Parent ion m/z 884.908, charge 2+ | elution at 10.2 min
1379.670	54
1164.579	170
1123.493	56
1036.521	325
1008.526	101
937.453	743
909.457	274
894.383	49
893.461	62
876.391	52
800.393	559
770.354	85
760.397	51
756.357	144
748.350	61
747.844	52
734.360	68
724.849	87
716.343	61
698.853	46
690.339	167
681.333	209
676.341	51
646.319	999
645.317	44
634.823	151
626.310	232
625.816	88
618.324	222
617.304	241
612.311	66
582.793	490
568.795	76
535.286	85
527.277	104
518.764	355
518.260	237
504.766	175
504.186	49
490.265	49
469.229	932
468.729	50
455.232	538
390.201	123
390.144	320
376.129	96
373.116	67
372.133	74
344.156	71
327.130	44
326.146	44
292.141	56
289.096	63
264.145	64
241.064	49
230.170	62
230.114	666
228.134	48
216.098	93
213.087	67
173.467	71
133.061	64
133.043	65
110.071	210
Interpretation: (tmt)-C(cam)QQPGHVQSQC(cam)PN
Assignment confidence: 0.99
Mods: a TMT 6/10/11-plex tag on the N-terminus, carbamidomethylation on C1 and carbamidomethylation on C11
Chemical formula: C68[13C]4H114N23[15N]O24S2
Bonds covered: 11 of 12
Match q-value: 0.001
From protein: DNA-binding protein hexbp-like protein (CTHT_0063610, G0SEG0)
Protein positions: 153-165
Observed mass: 1767.801 Da
Residues the ladder does not order: P4-G5
Fragment annotation:
m/z 110.071: immonium H
m/z 133.043: immonium C(cam)
m/z 133.061: y1
m/z 213.087: y2-NH3
m/z 216.098: internal-QS
m/z 228.134: internal-VQ
m/z 230.114: y2
m/z 230.170: cleaved tag
m/z 289.096: internal-QC(cam)
m/z 292.141: internal-PGH
m/z 326.146: internal-QSQ-H2O
m/z 344.156: internal-QSQ
m/z 372.133: y3-H2O
m/z 373.116: y3-NH3
m/z 376.129: internal-SQC(cam)
m/z 390.144: y3
m/z 390.201: b1
m/z 469.229: b6++
m/z 490.265: a2
m/z 504.186: internal-QSQC(cam)
m/z 518.260: b2
m/z 518.764: b7++
m/z 582.793: b8++
m/z 617.304: b9-H2O++
m/z 618.324: a3
m/z 626.310: b9++
m/z 646.319: b3
m/z 681.333: b10-H2O++
m/z 690.339: b10++
m/z 770.354: b11++
m/z 800.393: b5
m/z 876.391: precursor-NH3++
m/z 909.457: a6
m/z 937.453: b6
m/z 1008.526: a7
m/z 1036.521: b7
m/z 1123.493: y10
m/z 1164.579: b8
m/z 1379.670: b10

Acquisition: Biological source: Thermochaetoides thermophila. Sample conditions: strain: CGMCC 3.17990; material: mycelium; medium: CCM medium; time: 3 days growth; temperature: 30, 50 and 55 °C mixed in one TMT set; fraction: 1. Protease used: trypsin. Which instrument and fragmentation? Q Exactive Plus and HCD.